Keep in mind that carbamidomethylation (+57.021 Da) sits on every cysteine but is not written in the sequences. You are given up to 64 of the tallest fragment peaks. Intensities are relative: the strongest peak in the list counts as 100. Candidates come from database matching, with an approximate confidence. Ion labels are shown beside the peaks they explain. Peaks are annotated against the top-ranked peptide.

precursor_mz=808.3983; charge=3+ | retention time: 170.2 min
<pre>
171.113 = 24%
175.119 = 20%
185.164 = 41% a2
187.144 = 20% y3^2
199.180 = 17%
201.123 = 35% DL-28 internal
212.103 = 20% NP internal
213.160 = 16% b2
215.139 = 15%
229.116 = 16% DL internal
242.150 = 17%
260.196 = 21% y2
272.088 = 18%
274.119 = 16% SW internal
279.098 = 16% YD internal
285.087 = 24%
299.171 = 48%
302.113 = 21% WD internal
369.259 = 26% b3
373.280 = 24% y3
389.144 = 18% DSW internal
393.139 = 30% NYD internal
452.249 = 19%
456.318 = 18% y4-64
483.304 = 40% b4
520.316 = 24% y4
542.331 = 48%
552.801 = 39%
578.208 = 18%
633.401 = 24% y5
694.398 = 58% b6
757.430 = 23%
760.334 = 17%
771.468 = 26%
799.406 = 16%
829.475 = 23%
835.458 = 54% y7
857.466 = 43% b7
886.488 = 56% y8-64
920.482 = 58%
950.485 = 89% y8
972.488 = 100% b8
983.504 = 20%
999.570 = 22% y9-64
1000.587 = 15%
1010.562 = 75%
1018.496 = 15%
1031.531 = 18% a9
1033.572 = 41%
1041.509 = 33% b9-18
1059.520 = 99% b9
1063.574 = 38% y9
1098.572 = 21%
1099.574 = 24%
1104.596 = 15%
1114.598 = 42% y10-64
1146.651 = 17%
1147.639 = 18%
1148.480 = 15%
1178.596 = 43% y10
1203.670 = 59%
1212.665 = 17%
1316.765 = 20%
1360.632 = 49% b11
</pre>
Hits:
1. VIRNPNYDSWDLDSDIM(ox)LIK, 90%
Modifications: oxidation on M17
Calculated mass: 2422.1839 Da
Error: -4.4 ppm
Intensity explained: 58%
Species: Danio rerio
Residues the ladder does not order: V1-I2, P5-N6, S14-D15, I19-K20

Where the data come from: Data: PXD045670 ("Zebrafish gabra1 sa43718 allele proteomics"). Source organism: Danio rerio. Sample conditions: material: whole brain homogenate. Proteolysis was carried out with trypsin. Instrument used: Q Exactive.